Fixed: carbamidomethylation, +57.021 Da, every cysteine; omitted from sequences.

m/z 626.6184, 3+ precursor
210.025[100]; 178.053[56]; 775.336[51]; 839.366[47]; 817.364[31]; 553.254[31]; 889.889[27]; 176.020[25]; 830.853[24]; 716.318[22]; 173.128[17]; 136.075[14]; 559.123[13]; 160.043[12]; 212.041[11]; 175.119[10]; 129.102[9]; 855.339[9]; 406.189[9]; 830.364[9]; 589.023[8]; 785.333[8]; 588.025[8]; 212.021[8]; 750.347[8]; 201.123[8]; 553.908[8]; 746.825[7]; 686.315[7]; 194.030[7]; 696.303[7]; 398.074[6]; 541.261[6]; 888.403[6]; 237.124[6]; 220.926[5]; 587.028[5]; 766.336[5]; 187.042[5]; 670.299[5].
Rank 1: unknown
Precursor neutral mass: 1876.833 Da

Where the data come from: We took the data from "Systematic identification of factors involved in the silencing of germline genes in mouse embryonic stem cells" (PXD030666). The sample comes from Mus musculus. Recorded for this sample: material: embryonic stem cells; genotype: Usp7 knockout; treatment: anti-USP7 immunoprecipitation; extract: USP7 immunoprecipitate. The proteins underwent trypsin digestion. The instrument used was Q Exactive Plus.